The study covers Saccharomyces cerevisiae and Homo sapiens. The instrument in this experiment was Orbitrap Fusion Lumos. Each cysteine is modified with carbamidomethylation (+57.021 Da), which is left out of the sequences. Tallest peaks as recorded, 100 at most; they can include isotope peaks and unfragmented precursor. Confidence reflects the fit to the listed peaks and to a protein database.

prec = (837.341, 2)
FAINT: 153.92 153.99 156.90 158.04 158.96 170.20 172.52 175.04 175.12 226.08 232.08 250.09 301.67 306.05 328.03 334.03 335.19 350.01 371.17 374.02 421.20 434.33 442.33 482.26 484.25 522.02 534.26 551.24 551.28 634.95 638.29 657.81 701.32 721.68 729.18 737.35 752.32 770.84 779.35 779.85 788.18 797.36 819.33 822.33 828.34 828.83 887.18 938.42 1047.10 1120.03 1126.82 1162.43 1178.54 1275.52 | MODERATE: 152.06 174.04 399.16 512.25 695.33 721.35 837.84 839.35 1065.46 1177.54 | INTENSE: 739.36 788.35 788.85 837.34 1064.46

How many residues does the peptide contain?
Residues: 16.

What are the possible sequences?
SSSHIGS[Phospho]VSNSSSSDR (0.99)

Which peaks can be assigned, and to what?
175.12 (y1+), 371.17 (a4+), 399.16 (b4+), 484.25 (a5+), 512.25 (b5+), 551.24 (y5+), 657.81 (y13-H3PO4++), 737.35 (b8-H3PO4+), 752.32 (y7+), 788.35 (parent-H3PO4++), 788.85 (parent-H3PO4++ M+1), 822.33 (y8-NH3+), 828.34 (parent-H2O++), 828.83 (parent-NH3++), 837.34 (parent++), 837.84 (parent++ M+1), 839.35 (y8+), 938.42 (y9+), 1064.46 (y11-H3PO4+), 1065.46 (y11-H3PO4+ M+1), 1162.43 (y11+), 1177.54 (y12-H3PO4+), 1178.54 (y12-H3PO4+ M+1), 1275.52 (y12+)

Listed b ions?
b4 and b5.